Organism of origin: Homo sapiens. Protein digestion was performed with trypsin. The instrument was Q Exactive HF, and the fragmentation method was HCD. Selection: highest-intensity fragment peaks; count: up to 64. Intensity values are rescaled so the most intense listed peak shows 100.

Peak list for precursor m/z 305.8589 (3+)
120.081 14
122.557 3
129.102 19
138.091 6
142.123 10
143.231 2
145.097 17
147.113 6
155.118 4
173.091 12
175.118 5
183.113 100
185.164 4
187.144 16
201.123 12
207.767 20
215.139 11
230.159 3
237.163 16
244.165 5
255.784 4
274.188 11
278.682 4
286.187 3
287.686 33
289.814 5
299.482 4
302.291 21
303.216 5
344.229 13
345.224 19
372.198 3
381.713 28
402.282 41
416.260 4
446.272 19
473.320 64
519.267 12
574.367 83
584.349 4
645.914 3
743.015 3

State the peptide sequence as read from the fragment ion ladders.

A neutral mass of 914.555 Da follows from the precursor at m/z 305.8589 with charge 3+.

Beginning at water plus a proton (19.018), read the y ions from the C-terminus:
y1 147.113: +128.095 = K
y2 303.216: +156.103 = R
y3 402.282: +99.066 = V
y4 473.320: +71.038 = A
y5 574.367: +101.047 = T
Between the last y ion and the whole peptide (MH+): 341.20 = a stretch that the mass alone does not identify

What the steps support is (341.20 Da)TAVRK; they leave the rest open.

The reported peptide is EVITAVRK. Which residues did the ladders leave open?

341.20: EVI, 341.195 by calculation
The whole peptide comes to 914.555 Da, against 914.555 measured.

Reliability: 0.99
Fragment assignments: {"129.102": "y1-18", "145.097": "int. TA-28", "147.113": "y1", "173.091": "int. TA", "187.144": "int. IT-28", "201.123": "a2", "215.139": "int. IT", "237.163": "y4^2+", "278.682": "y5-18^2+", "286.187": "y2-17", "287.686": "y5^2+", "303.216": "y2", "344.229": "y6^2+", "402.282": "y3", "473.320": "y4", "574.367": "y5"}